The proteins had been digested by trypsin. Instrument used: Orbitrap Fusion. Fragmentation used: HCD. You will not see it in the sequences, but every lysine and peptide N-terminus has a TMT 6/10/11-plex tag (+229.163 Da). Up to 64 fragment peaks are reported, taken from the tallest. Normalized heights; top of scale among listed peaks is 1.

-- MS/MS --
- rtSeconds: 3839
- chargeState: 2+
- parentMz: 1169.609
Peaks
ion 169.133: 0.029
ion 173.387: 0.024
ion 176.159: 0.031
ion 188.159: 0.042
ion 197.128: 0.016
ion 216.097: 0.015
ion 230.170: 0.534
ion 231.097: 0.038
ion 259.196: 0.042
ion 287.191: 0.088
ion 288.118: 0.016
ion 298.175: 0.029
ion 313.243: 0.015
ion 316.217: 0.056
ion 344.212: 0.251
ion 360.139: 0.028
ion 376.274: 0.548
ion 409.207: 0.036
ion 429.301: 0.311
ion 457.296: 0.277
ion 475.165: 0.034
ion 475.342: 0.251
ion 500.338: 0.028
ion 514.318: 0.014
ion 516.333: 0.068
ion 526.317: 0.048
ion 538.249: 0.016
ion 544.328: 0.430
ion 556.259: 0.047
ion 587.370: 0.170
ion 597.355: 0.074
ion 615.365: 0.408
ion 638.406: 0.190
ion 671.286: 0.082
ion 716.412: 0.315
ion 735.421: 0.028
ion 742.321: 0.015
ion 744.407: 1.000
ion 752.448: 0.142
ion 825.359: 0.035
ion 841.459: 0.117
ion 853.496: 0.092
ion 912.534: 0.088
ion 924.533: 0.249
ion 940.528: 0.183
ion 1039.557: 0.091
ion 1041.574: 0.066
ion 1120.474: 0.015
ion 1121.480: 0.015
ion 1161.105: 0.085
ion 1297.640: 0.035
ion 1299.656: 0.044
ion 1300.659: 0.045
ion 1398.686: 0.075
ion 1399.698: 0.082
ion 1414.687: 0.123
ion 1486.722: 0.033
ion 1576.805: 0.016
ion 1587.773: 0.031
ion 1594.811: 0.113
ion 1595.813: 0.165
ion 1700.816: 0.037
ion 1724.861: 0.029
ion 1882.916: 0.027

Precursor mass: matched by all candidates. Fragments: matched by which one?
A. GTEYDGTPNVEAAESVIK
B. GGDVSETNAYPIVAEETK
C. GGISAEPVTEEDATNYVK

(C)
The b and y ion matches total 2 for A, 4 for B and 22 for C.

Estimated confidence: firm
Ions assigned:
m/z 376.27: y1
m/z 475.34: y2
m/z 638.41: y3
m/z 752.45: y4
m/z 853.50: y5
m/z 924.53: y6
m/z 1039.56: y7
m/z 1297.64: y9
m/z 1398.69: y10
m/z 1594.81: y12
m/z 287.19: b1
m/z 344.21: b2
m/z 457.30: b3
m/z 544.33: b4
m/z 615.37: b5
m/z 744.41: b6
m/z 841.46: b7
m/z 940.53: b8
m/z 1041.57: b9
m/z 1299.66: b11
m/z 1414.69: b12
m/z 1700.82: b15
m/z 735.42: y4-NH3
m/z 1576.81: y12-H2O
m/z 526.32: b4-H2O
m/z 597.36: b5-H2O
m/z 259.20: a1
m/z 316.22: a2
m/z 429.30: a3
m/z 516.33: a4
m/z 587.37: a5
m/z 716.41: a6
m/z 912.53: a8
m/z 1161.11: prec-NH3 2+
m/z 169.13: int. PV-CO
m/z 197.13: int. PV
m/z 216.10: int. TN
m/z 231.10: int. TE
m/z 288.12: int. SAE
m/z 298.18: int. PVT
m/z 360.14: int. TEE
m/z 475.17: int. TEED
m/z 556.26: int. PVTEE
m/z 671.29: int. PVTEED
m/z 230.17: cleaved tag
m/z 1300.66: b11 isotope
m/z 1399.70: y10 isotope
m/z 1595.81: y12 isotope